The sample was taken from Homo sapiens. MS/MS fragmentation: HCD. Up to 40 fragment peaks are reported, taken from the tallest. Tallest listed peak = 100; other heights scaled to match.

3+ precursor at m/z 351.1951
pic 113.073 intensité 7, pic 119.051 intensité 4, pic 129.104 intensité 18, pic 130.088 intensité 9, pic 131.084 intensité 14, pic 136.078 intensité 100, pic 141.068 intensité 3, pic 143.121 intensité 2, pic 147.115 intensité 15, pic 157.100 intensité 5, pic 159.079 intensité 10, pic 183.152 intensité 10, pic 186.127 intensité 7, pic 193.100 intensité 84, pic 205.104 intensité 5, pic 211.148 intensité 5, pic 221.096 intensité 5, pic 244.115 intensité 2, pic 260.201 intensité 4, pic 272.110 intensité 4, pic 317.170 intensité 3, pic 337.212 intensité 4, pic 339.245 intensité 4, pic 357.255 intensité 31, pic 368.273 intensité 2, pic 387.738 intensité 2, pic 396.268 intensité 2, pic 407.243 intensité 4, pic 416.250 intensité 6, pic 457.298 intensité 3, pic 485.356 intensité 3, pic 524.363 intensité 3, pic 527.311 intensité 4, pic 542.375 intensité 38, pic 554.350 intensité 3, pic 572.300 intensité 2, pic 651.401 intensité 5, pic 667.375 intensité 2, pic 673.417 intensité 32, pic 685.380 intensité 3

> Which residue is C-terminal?
That is lysine (K).

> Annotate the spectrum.
129.104 = y(1)-H2O, 130.088 = y(1)-NH3, 131.084 = GT-CO internal, 136.078 = imm. Y, 141.068 = GT-H2O internal, 147.115 = y(1), 159.079 = GT internal, 183.152 = PI-CO internal, 186.127 = GK internal, 193.100 = a(2), 211.148 = PI internal, 221.096 = b(2), 260.201 = y(2), 317.170 = MGK internal, 337.212 = y(6)^2+, 339.245 = y(3)-H2O, 357.255 = y(3), 387.738 = y(7)^2+, 396.268 = GKPI internal, 407.243 = y(8)-H2O^2+, 416.250 = y(8)^2+, 485.356 = y(4), 542.375 = y(5), 673.417 = y(6)

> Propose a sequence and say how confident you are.
GYGTMGKPIK (99%)

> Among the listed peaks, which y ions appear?
y1, y2, y3, y4, y5, y6, y7 and y8.

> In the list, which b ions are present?
b2.

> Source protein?
Protein argonaute-3 (AGO3, Q9H9G7), residues 22 to 31.

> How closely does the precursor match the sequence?
The deviation from the calculated m/z of 351.1917 is +9.7 ppm.